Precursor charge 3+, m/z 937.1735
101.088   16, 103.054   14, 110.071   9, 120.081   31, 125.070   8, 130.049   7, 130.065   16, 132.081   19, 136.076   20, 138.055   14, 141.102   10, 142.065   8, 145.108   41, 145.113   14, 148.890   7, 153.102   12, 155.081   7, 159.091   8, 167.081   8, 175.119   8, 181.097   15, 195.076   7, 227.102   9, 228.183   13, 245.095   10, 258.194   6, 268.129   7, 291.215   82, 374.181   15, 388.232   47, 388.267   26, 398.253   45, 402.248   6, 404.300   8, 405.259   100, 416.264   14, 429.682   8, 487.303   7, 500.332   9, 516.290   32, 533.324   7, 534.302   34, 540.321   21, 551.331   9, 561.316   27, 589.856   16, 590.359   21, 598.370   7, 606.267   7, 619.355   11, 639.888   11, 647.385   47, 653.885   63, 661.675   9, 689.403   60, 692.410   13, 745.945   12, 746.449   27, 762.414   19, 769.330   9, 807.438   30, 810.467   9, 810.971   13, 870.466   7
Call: [iTRAQ4plex]-LASYLDK[iTRAQ4plex]VQALEEANNDLENK[iTRAQ4plex]
How sure: very strong
Elemental formula: C114[13C]9H201N30[15N]3O41 | Monoisotopic mass: 2808.4871 Da | Backbone bonds with an ion: 15 of 20 | Source protein: Keratin, type I cytoskeletal 9 (KRT9, P35527) | Residues: 164-184 | Observed mass: 2808.499 Da
Annotation: 136.076 [imm Y] | 145.108 [whole tag] | 258.194 [b(1)] | 291.215 [y(1)] | 388.232 [y(2)-NH3] | 388.267 [a(3)] | 398.253 [b(3)-H2O] | 405.259 [y(2)] | 416.264 [b(3)] | 487.303 [int. DK[iTRAQ4plex]V] | 500.332 [int. K[iTRAQ4plex]VQ] | 516.290 [y(3)-H2O] | 534.302 [y(3)] | 540.321 [b(7)^2] | 561.316 [b(4)-H2O] | 589.856 [b(8)^2] | 590.359 [b(8)^2 13C] | 647.385 [y(4)] | 653.885 [b(9)^2] | 689.403 [b(10)^2] | 692.410 [b(5)] | 745.945 [b(11)^2] | 762.414 [y(5)] | 807.438 [b(6)] | 810.467 [b(12)^2] | 810.971 [b(12)^2 13C]

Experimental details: Source organism: Homo sapiens. Sample conditions: material: brain vessel tissue; groups in itraq mix: control and three intracranial aneurysm subgroups (pooled). Cleavage enzyme: trypsin. How were the spectra acquired? On LTQ Orbitrap, using HCD.